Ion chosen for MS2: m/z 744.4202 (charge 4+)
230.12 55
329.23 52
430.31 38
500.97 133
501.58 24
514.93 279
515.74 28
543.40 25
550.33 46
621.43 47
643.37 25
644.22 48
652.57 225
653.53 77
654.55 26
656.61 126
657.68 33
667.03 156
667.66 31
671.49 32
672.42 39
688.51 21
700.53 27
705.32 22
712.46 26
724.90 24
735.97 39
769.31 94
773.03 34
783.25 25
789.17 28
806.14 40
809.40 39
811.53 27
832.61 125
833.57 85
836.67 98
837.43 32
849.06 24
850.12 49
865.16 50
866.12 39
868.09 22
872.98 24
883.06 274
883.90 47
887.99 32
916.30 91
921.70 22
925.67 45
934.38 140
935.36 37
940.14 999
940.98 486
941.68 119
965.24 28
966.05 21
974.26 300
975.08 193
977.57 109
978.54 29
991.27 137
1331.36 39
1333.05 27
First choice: [+229.1629]-VTLQK[+229.1629]PGESSGEGLRPQMASSK[+229.1629]
Probability: 0.99
Mods: a TMT 6/10/11-plex tag on the N-terminus, a TMT 6/10/11-plex tag on K5 and a TMT 6/10/11-plex tag on K22 | Elemental formula: C119[13C]12H223N32[15N]3O40S | Intensity explained: 37% | Measured neutral mass: 2973.652 Da | Stretches of unproven order: G7-E8, S10-E12, P16-M18, S20-K22
Ion assignments: 550.33 [y3+]; 621.43 [y4+]; 977.57 [y7+]; 652.57 [y10++]; 789.17 [y13++]; 832.61 [y14++]; 925.67 [y16++]; 974.26 [y17++]; 883.06 [y21+++]; 329.23 [b1+]; 430.31 [b2+]; 543.40 [b3+]; 671.49 [b4+]; 514.93 [b5++]; 656.61 [b8++]; 836.67 [b12++]; 865.16 [b13++]; 921.70 [b14++]; 667.03 [b15+++]; 978.54 [y7+ isotope]

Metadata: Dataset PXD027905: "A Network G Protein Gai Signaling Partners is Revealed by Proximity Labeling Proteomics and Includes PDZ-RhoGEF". The sample was taken from Homo sapiens. Digestion: trypsin. Instrument: Orbitrap Fusion, CID. Fragments were measured at unit resolution, so match them within 0.5 m/z.